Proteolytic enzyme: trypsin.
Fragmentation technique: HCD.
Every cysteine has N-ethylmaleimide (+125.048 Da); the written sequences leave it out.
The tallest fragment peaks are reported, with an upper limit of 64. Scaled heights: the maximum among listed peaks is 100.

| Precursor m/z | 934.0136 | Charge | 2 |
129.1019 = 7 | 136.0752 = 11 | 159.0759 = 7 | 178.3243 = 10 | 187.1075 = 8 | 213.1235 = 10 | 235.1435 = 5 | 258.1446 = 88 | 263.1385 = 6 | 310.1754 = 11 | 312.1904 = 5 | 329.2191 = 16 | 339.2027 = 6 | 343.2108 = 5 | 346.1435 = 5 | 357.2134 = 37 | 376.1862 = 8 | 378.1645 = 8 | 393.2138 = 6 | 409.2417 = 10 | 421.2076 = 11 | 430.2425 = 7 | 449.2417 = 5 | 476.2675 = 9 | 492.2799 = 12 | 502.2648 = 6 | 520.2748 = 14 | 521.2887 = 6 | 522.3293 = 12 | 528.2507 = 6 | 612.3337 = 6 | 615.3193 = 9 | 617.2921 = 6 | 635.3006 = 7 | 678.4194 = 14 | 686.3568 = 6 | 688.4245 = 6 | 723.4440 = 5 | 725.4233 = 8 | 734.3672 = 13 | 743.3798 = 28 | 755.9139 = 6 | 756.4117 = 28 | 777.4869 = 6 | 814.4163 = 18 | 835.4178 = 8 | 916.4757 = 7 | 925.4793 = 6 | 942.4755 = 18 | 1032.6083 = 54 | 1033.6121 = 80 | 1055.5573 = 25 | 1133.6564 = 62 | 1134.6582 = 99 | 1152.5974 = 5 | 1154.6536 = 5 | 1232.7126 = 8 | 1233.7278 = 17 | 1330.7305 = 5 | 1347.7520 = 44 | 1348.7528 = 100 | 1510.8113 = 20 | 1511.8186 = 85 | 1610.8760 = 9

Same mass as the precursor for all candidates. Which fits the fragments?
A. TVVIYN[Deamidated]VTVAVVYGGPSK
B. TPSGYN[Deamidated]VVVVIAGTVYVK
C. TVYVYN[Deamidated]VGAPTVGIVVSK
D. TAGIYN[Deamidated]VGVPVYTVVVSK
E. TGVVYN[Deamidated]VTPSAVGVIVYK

Candidate E.

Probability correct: 98%
Assigned peaks:
b3: 258.1446
y11: 1133.6564
y10: 1032.6083
y13: 1347.7520
b4: 357.2134
y14: 1510.8113
a4: 329.2191
b5: 520.2748
y6: 678.4194
b7: 734.3672
a5: 492.2799
y4: 522.3293
imm. Y: 136.0752
y2: 310.1754
y3: 409.2417
b8: 835.4178
int(VYN[Deamidated]): 378.1645
y12: 1232.7126
b2: 159.0759
b6: 635.3006
y1-H2O: 129.1019
b5-H2O: 502.2648
y7: 777.4869
b6-H2O: 617.2921
b4-H2O: 339.2027
y14(2+): 755.9139
y13-NH3: 1330.7305